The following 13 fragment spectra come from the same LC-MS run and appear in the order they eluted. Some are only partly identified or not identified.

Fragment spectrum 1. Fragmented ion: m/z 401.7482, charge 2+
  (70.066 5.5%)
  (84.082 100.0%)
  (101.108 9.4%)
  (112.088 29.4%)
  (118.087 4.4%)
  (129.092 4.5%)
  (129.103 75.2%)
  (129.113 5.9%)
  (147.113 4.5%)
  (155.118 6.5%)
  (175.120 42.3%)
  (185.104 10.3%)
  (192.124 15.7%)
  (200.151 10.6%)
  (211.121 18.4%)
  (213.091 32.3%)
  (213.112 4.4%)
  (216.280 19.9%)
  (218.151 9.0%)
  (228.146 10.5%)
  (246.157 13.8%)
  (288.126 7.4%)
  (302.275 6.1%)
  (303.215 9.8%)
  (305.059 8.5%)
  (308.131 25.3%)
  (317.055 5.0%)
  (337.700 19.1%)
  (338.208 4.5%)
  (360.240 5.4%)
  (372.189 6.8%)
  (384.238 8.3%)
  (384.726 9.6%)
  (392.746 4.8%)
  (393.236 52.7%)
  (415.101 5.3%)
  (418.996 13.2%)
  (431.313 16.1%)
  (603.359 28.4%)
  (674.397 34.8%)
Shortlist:
1. KAGDKKR	85%
Calculated monoisotopic mass: 801.4821 Da; Species: Ectocarpus siliculosus
Annotation:
  (70.066 5.5%) "unassigned"
  (84.082 100.0%) "immonium K-NH3"
  (101.108 9.4%) "a1"
  (112.088 29.4%) "immonium R-NH3"
  (118.087 4.4%) "unassigned"
  (129.092 4.5%) "unassigned"
  (129.103 75.2%) "unassigned"
  (129.113 5.9%) "immonium R"
  (147.113 4.5%) "unassigned"
  (155.118 6.5%) "unassigned"
  (175.120 42.3%) "y1"
  (185.104 10.3%) "unassigned"
  (192.124 15.7%) "unassigned"
  (200.151 10.6%) "unassigned"
  (211.121 18.4%) "unassigned"
  (213.091 32.3%) "unassigned"
  (213.112 4.4%) "unassigned"
  (216.280 19.9%) "unassigned"
  (218.151 9.0%) "unassigned"
  (228.146 10.5%) "unassigned"
  (246.157 13.8%) "unassigned"
  (288.126 7.4%) "unassigned"
  (302.275 6.1%) "unassigned"
  (303.215 9.8%) "y2"
  (305.059 8.5%) "unassigned"
  (308.131 25.3%) "unassigned"
  (317.055 5.0%) "unassigned"
  (337.700 19.1%) "y6++"
  (338.208 4.5%) "unassigned"
  (360.240 5.4%) "unassigned"
  (372.189 6.8%) "b4"
  (384.238 8.3%) "unassigned"
  (384.726 9.6%) "unassigned"
  (392.746 4.8%) "prec-H2O++"
  (393.236 52.7%) "prec-NH3++"
  (415.101 5.3%) "unassigned"
  (418.996 13.2%) "unassigned"
  (431.313 16.1%) "y3"
  (603.359 28.4%) "y5"
  (674.397 34.8%) "y6"

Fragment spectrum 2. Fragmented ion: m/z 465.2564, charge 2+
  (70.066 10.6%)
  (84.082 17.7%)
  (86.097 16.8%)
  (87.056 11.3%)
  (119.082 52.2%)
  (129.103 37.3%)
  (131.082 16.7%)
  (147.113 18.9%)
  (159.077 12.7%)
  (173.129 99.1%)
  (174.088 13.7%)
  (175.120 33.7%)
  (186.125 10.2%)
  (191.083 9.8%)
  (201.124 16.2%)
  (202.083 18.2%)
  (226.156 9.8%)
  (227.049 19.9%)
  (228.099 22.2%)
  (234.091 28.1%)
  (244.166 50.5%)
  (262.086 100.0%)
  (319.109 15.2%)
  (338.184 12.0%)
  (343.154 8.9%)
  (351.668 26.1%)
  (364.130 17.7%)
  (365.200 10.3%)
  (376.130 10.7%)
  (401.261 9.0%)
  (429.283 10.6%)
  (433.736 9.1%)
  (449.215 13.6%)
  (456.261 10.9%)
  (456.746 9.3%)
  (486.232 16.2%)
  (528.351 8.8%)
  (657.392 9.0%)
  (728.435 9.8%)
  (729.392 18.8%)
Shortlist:
1. NSAEVGKPK	95%
Calculated monoisotopic mass: 928.4978 Da; Species: Ectocarpus siliculosus
Annotation:
  (70.066 10.6%) "immonium P"
  (84.082 17.7%) "immonium K-NH3"
  (86.097 16.8%) "unassigned"
  (87.056 11.3%) "a1"
  (119.082 52.2%) "unassigned"
  (129.103 37.3%) "y1-H2O"
  (131.082 16.7%) "unassigned"
  (147.113 18.9%) "y1"
  (159.077 12.7%) "unassigned"
  (173.129 99.1%) "unassigned"
  (174.088 13.7%) "a2"
  (175.120 33.7%) "unassigned"
  (186.125 10.2%) "unassigned"
  (191.083 9.8%) "unassigned"
  (201.124 16.2%) "unassigned"
  (202.083 18.2%) "b2"
  (226.156 9.8%) "y2-H2O"
  (227.049 19.9%) "unassigned"
  (228.099 22.2%) "unassigned"
  (234.091 28.1%) "unassigned"
  (244.166 50.5%) "y2"
  (262.086 100.0%) "unassigned"
  (319.109 15.2%) "unassigned"
  (338.184 12.0%) "unassigned"
  (343.154 8.9%) "unassigned"
  (351.668 26.1%) "unassigned"
  (364.130 17.7%) "unassigned"
  (365.200 10.3%) "unassigned"
  (376.130 10.7%) "unassigned"
  (401.261 9.0%) "unassigned"
  (429.283 10.6%) "y4"
  (433.736 9.1%) "unassigned"
  (449.215 13.6%) "unassigned"
  (456.261 10.9%) "unassigned"
  (456.746 9.3%) "prec-NH3++"
  (486.232 16.2%) "unassigned"
  (528.351 8.8%) "y5"
  (657.392 9.0%) "y6"
  (728.435 9.8%) "y7"
  (729.392 18.8%) "unassigned"

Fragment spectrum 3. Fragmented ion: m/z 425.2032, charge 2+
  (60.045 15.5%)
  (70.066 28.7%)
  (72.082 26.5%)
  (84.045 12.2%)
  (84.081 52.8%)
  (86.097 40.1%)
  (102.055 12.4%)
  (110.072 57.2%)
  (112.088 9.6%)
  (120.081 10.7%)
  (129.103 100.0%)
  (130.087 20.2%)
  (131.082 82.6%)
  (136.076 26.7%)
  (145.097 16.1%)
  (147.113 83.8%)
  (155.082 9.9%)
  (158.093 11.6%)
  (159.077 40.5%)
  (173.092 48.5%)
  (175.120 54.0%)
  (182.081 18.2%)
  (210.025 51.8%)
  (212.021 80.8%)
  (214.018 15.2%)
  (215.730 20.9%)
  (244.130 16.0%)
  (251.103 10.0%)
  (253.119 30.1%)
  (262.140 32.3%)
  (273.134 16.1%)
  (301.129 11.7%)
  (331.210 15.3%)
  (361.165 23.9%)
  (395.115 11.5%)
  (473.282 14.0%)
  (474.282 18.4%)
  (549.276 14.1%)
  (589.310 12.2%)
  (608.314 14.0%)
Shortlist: no peptide assigned

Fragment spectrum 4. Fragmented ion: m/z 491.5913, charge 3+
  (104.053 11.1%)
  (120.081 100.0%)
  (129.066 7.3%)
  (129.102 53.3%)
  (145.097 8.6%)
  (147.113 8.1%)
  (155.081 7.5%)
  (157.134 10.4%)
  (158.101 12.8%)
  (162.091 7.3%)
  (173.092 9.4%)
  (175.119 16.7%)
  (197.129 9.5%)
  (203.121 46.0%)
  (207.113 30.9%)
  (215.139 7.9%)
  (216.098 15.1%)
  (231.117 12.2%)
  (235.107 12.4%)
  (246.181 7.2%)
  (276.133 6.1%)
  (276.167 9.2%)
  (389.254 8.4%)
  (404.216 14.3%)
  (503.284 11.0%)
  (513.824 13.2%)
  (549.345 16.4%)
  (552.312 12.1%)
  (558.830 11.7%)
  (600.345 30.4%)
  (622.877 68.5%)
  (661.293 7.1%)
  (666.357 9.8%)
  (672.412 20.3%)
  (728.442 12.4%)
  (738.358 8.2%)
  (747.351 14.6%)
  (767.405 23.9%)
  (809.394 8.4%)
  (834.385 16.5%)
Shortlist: unidentified

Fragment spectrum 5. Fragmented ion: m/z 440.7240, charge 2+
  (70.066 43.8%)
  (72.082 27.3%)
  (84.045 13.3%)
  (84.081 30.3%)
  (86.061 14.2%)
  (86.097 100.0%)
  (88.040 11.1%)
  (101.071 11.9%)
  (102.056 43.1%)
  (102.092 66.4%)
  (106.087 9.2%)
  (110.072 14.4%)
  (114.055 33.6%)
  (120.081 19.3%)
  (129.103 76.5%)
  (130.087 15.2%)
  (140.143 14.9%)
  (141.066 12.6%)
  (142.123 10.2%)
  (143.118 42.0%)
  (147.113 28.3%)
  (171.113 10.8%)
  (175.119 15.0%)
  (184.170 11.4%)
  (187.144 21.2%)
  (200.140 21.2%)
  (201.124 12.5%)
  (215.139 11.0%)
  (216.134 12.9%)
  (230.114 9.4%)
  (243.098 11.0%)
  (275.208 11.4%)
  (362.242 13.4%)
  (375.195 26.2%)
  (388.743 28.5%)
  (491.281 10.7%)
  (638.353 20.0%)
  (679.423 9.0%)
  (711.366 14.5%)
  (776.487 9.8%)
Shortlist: unknown

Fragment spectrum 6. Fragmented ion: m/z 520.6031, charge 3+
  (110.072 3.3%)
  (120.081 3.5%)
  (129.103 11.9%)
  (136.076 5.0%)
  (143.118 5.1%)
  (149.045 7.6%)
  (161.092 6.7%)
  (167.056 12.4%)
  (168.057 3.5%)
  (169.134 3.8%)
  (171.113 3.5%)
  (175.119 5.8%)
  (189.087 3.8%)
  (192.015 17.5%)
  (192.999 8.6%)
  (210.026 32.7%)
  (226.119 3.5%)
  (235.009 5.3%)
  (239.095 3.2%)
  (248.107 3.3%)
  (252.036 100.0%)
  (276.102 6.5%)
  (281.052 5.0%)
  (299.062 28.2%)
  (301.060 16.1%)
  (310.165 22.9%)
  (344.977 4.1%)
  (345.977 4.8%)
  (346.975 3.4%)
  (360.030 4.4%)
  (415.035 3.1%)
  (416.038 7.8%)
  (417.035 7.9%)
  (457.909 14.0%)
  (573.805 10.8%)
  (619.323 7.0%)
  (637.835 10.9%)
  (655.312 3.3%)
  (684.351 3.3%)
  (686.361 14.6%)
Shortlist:
1. TSPQAQRPTFSSPR	80%
Annotation:
  (110.072 3.3%) "unassigned"
  (120.081 3.5%) "immonium F"
  (129.103 11.9%) "unassigned"
  (136.076 5.0%) "unassigned"
  (143.118 5.1%) "unassigned"
  (149.045 7.6%) "unassigned"
  (161.092 6.7%) "a2"
  (167.056 12.4%) "unassigned"
  (168.057 3.5%) "unassigned"
  (169.134 3.8%) "unassigned"
  (171.113 3.5%) "unassigned"
  (175.119 5.8%) "y1"
  (189.087 3.8%) "b2"
  (192.015 17.5%) "unassigned"
  (192.999 8.6%) "unassigned"
  (210.026 32.7%) "unassigned"
  (226.119 3.5%) "unassigned"
  (235.009 5.3%) "unassigned"
  (239.095 3.2%) "unassigned"
  (248.107 3.3%) "unassigned"
  (252.036 100.0%) "unassigned"
  (276.102 6.5%) "unassigned"
  (281.052 5.0%) "unassigned"
  (299.062 28.2%) "unassigned"
  (301.060 16.1%) "unassigned"
  (310.165 22.9%) "unassigned"
  (344.977 4.1%) "unassigned"
  (345.977 4.8%) "unassigned"
  (346.975 3.4%) "unassigned"
  (360.030 4.4%) "unassigned"
  (415.035 3.1%) "unassigned"
  (416.038 7.8%) "unassigned"
  (417.035 7.9%) "unassigned"
  (457.909 14.0%) "y12+++"
  (573.805 10.8%) "y10++"
  (619.323 7.0%) "unassigned"
  (637.835 10.9%) "y11++"
  (655.312 3.3%) "unassigned"
  (684.351 3.3%) "unassigned"
  (686.361 14.6%) "y12++"

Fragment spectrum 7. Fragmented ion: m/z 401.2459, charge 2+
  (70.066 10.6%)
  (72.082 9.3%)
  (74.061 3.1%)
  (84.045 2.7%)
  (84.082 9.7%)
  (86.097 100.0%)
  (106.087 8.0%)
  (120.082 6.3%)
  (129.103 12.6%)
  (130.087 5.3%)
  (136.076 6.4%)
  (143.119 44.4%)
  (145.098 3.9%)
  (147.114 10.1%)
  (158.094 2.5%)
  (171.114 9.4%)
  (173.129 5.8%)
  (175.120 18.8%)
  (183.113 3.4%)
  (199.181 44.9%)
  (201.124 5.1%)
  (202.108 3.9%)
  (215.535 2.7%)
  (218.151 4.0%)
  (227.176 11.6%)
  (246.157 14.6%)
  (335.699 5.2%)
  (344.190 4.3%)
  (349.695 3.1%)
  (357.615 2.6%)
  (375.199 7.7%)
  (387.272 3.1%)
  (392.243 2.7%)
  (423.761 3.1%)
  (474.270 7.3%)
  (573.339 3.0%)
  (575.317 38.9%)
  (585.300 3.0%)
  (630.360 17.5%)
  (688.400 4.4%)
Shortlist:
1. LLTVEAR	95%
Calculated monoisotopic mass: 800.4756 Da; Species: Ectocarpus siliculosus
Annotation:
  (70.066 10.6%) "unassigned"
  (72.082 9.3%) "immonium V"
  (74.061 3.1%) "immonium T"
  (84.045 2.7%) "immonium E-H2O"
  (84.082 9.7%) "unassigned"
  (86.097 100.0%) "immonium L/I"
  (106.087 8.0%) "unassigned"
  (120.082 6.3%) "unassigned"
  (129.103 12.6%) "unassigned"
  (130.087 5.3%) "unassigned"
  (136.076 6.4%) "unassigned"
  (143.119 44.4%) "unassigned"
  (145.098 3.9%) "unassigned"
  (147.114 10.1%) "unassigned"
  (158.094 2.5%) "y1-NH3"
  (171.114 9.4%) "unassigned"
  (173.129 5.8%) "TV-CO internal"
  (175.120 18.8%) "y1"
  (183.113 3.4%) "TV-H2O internal"
  (199.181 44.9%) "a2"
  (201.124 5.1%) "TV internal"
  (202.108 3.9%) "unassigned"
  (215.535 2.7%) "unassigned"
  (218.151 4.0%) "unassigned"
  (227.176 11.6%) "b2"
  (246.157 14.6%) "y2"
  (335.699 5.2%) "y6-H2O++"
  (344.190 4.3%) "unassigned"
  (349.695 3.1%) "unassigned"
  (357.615 2.6%) "unassigned"
  (375.199 7.7%) "y3"
  (387.272 3.1%) "unassigned"
  (392.243 2.7%) "prec-H2O++"
  (423.761 3.1%) "unassigned"
  (474.270 7.3%) "y4"
  (573.339 3.0%) "unassigned"
  (575.317 38.9%) "y5"
  (585.300 3.0%) "unassigned"
  (630.360 17.5%) "unassigned"
  (688.400 4.4%) "y6"

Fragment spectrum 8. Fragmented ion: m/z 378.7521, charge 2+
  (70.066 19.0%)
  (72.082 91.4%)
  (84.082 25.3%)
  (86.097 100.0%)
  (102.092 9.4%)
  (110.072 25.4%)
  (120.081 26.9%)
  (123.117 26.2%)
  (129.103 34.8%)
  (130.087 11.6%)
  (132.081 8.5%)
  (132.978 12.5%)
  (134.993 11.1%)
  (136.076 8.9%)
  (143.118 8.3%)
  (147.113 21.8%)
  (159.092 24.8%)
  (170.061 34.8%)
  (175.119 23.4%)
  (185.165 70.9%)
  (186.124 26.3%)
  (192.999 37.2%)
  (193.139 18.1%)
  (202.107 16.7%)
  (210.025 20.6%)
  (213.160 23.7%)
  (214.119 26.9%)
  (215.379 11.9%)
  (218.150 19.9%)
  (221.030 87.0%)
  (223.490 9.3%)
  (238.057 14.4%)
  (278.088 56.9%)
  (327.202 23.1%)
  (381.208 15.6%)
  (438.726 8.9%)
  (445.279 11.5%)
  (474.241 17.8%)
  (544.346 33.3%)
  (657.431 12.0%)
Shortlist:
1. VLVNIAK	90%
Calculated monoisotopic mass: 755.4905 Da; Species: Ectocarpus siliculosus
Annotation:
  (70.066 19.0%) "unassigned"
  (72.082 91.4%) "immonium V"
  (84.082 25.3%) "immonium K-NH3"
  (86.097 100.0%) "immonium L/I"
  (102.092 9.4%) "unassigned"
  (110.072 25.4%) "unassigned"
  (120.081 26.9%) "unassigned"
  (123.117 26.2%) "unassigned"
  (129.103 34.8%) "y1-H2O"
  (130.087 11.6%) "y1-NH3"
  (132.081 8.5%) "unassigned"
  (132.978 12.5%) "unassigned"
  (134.993 11.1%) "unassigned"
  (136.076 8.9%) "unassigned"
  (143.118 8.3%) "unassigned"
  (147.113 21.8%) "y1"
  (159.092 24.8%) "unassigned"
  (170.061 34.8%) "unassigned"
  (175.119 23.4%) "unassigned"
  (185.165 70.9%) "a2"
  (186.124 26.3%) "unassigned"
  (192.999 37.2%) "unassigned"
  (193.139 18.1%) "unassigned"
  (202.107 16.7%) "unassigned"
  (210.025 20.6%) "unassigned"
  (213.160 23.7%) "b2"
  (214.119 26.9%) "unassigned"
  (215.379 11.9%) "unassigned"
  (218.150 19.9%) "y2"
  (221.030 87.0%) "unassigned"
  (223.490 9.3%) "unassigned"
  (238.057 14.4%) "unassigned"
  (278.088 56.9%) "unassigned"
  (327.202 23.1%) "LVN internal"
  (381.208 15.6%) "unassigned"
  (438.726 8.9%) "unassigned"
  (445.279 11.5%) "y4"
  (474.241 17.8%) "unassigned"
  (544.346 33.3%) "y5"
  (657.431 12.0%) "y6"

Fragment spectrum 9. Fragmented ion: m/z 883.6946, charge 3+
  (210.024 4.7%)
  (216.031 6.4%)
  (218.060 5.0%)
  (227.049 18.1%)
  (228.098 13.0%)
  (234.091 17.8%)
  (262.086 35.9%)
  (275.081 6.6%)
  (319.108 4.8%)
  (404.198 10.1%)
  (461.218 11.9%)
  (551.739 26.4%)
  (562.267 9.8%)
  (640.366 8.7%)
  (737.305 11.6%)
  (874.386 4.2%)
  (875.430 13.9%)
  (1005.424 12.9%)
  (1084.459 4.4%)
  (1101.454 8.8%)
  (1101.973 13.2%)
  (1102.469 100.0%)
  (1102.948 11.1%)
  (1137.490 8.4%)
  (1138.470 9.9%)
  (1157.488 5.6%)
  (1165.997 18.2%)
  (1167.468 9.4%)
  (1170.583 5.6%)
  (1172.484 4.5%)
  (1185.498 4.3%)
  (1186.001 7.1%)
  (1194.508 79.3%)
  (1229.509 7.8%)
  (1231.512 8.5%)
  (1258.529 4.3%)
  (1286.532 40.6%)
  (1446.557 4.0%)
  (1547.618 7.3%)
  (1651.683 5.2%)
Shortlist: no peptide assigned

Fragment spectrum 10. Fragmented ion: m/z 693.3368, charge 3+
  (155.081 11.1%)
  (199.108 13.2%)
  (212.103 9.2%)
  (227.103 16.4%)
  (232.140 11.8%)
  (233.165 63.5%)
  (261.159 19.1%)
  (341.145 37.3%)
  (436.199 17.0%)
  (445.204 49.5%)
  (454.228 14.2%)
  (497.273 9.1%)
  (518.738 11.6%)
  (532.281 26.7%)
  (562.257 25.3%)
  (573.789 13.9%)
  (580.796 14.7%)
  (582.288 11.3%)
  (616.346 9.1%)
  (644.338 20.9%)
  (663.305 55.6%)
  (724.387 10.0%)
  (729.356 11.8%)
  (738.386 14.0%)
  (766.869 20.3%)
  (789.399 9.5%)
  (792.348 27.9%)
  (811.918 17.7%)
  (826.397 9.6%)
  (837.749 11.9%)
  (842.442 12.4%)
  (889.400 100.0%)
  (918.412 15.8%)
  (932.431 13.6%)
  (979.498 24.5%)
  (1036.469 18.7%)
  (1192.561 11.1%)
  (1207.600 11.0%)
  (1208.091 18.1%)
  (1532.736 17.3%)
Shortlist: no confident match
Part of the spectrum fits: IFPGGEIQFLHPKDGVFPETSNEGR (4+, m/z 693.60): y2 (232.140), b2 (261.159), y5 (562.257), y6 (663.305), y7 (792.348), b8 (842.442), y8 (889.400), y9 (1036.469), y11 (1192.561), y14 (1532.736)

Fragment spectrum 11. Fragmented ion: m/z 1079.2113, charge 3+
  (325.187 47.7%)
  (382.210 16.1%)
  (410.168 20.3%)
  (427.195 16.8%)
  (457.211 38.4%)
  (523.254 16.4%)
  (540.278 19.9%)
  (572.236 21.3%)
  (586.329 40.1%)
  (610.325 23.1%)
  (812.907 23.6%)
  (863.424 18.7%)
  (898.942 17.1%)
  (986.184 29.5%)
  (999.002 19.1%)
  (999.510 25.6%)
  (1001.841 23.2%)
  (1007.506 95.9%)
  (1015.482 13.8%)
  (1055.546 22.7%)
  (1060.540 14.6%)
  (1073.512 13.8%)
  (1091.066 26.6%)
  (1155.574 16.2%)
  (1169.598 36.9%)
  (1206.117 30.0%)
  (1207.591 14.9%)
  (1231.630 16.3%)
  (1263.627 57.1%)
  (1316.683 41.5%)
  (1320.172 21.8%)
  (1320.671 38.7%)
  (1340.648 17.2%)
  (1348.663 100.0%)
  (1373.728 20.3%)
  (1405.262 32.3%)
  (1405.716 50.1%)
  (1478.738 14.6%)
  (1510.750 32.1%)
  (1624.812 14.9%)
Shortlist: no peptide assigned

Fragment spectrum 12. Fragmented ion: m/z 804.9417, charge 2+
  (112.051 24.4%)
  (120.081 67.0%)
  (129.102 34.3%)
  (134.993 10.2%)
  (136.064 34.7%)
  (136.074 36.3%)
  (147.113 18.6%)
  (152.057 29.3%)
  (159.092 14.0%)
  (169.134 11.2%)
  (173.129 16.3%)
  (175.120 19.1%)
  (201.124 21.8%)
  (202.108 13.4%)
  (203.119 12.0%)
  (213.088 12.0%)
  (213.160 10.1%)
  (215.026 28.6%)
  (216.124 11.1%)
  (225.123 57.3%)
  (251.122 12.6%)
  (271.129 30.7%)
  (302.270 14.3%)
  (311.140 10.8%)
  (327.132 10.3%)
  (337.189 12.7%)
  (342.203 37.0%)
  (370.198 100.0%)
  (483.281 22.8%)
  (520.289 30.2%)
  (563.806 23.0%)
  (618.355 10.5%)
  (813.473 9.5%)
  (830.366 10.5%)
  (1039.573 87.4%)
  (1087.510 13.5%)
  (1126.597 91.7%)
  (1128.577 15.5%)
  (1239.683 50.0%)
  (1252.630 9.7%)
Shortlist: unidentified

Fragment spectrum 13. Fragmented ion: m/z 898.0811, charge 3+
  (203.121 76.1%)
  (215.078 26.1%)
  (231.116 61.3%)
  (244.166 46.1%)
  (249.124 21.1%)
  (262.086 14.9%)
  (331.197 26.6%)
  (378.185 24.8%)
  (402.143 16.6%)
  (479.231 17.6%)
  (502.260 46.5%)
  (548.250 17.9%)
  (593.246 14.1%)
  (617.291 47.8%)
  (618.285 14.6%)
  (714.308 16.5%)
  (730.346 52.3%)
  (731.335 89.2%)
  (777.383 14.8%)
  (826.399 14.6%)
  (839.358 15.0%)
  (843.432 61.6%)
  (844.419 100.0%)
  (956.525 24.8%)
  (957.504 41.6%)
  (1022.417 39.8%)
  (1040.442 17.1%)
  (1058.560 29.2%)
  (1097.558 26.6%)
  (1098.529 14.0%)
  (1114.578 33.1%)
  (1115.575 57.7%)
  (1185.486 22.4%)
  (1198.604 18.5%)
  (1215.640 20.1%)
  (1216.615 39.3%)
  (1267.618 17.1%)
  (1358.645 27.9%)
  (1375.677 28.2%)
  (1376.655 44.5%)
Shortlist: no reliable match

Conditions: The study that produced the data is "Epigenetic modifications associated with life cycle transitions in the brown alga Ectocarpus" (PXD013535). The sample comes from Ectocarpus siliculosus. Experimental condition: strain: Ec32; material: histones from isolated nuclei; extract: acid-extracted histones, SDS-PAGE gel band, protease digest. Proteins were subjected to digestion with trypsin. The mass spectrometer used was Q Exactive HF-X, with HCD as the fragmentation method.